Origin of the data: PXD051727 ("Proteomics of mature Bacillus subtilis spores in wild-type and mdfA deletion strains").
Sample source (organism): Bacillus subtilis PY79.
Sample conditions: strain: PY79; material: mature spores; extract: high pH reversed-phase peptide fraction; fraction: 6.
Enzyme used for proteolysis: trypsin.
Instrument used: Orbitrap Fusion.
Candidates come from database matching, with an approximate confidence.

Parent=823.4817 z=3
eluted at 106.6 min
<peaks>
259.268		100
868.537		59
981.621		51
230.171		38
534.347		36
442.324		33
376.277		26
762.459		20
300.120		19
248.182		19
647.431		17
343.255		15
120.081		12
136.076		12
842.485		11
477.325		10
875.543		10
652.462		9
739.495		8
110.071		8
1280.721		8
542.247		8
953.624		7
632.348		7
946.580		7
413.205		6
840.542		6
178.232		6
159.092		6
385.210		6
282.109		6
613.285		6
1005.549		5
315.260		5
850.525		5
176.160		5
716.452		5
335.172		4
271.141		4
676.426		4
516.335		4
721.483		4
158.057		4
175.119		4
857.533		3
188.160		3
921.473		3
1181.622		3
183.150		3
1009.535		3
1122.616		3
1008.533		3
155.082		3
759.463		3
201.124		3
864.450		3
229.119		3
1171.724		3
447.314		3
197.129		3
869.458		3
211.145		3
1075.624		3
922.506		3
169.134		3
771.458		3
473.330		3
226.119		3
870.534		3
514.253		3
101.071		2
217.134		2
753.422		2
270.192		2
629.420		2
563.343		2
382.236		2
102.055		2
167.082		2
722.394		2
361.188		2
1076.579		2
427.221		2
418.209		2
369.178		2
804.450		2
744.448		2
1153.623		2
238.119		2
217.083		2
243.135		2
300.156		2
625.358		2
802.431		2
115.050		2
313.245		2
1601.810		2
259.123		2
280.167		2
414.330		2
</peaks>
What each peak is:
y_1: 376.277
y_2: 477.325
y_3: 534.347
y_4: 647.431
y_5: 762.459
y_6: 875.543
y_7: 946.580
y_8: 1075.624
b_1: 343.255
b_2: 442.324
b_4: 652.462
b_5: 739.495
b_6: 868.537
b_7: 981.621
y_3-H2O: 516.335
y_4-H2O: 629.420
y_5-H2O: 744.448
y_6-H2O: 857.533
y_17-NH3(2+): 1005.549
b_5-H2O: 721.483
b_6-H2O: 850.525
a_1: 315.260
a_2: 414.330
a_6: 840.542
a_7: 953.624
VP-CO internal: 169.134
PI-CO internal: 183.150
VP internal: 197.129
IS internal: 201.124
PI internal: 211.145
SE internal: 217.083
DL internal: 229.119
EI internal: 243.135
PSD-H2O internal: 282.109
PSD internal: 300.120
AID internal: 300.156
IPSD internal: 413.205
PISE internal: 427.221
PSDLE internal: 542.247
PSDLEA internal: 613.285
immonium E: 102.055
intact tag: 230.171
Candidates:
  [+229.1629]-IVPISEIPSDLEAIDIGTK[+229.1629] | 99%
Mods: a TMT 6/10/11-plex tag on the N-terminus and a TMT 6/10/11-plex tag on K19
Formula: C106[13C]8H192N22[15N]2O35
Calculated monoisotopic mass: 2467.4191 Da
Error: +1.7 ppm
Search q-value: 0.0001
Taxon: Bacillus subtilis
Stretches of unproven order: P3-I4, P8-L11